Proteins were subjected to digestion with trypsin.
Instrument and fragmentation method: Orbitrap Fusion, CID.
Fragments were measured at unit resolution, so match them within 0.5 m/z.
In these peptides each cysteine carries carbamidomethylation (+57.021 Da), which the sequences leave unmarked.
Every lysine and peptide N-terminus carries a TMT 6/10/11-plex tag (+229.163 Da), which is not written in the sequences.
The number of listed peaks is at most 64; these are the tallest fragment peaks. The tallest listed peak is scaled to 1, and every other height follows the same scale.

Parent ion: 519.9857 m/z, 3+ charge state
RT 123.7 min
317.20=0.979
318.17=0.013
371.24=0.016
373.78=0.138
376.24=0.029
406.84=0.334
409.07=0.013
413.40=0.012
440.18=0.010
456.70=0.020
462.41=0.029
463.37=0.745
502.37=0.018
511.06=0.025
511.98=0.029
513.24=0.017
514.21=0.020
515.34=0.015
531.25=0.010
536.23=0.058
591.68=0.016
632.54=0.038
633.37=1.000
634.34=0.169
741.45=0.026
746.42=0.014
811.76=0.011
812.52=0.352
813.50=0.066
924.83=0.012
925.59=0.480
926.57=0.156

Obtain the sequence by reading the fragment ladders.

The precursor's neutral mass is 1556.935 Da, given m/z 519.9857 and charge 3+.

y ladder as read from the C-terminus, with water plus a proton (19.018) as the base:
y1 376.24: +357.22 = K(+229.16)
y2 536.23: +159.99 = C(+57.02)
y3 633.37: +97.14 = P
Step from the last y ion to MH+: 924.57 = a stretch that the mass alone does not identify

b fragments, read from the N-terminus, starting with one proton (1.007):
b1 317.20: +316.19 = S with the terminal +229.16
b 741.45: +424.25 = a stretch that the mass alone does not identify
b 812.52: +71.07 = A
b 925.59: +113.07 = L/I
Taking water and the last b ion from MH+ leaves 614.34 = a stretch that the mass alone does not identify

What the steps support is S<gap 424.25>ALPCK; they leave the rest open. Any L could be I.

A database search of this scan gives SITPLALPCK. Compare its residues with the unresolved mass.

Gap 424.25 -> ITPL (424.269)
The whole peptide comes to 1556.937 Da, against 1556.935 measured.

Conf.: 99%
Matched peaks:
mz,ion
376.24,y1
536.23,y2
633.37,y3
373.78,y4^2+
317.20,b1
741.45,b5
812.52,b6
406.84,b6^2+
925.59,b7
463.37,b7^2+
511.98,b8^2+
634.34,y3 isotope
813.50,b6 isotope
926.57,b7 isotope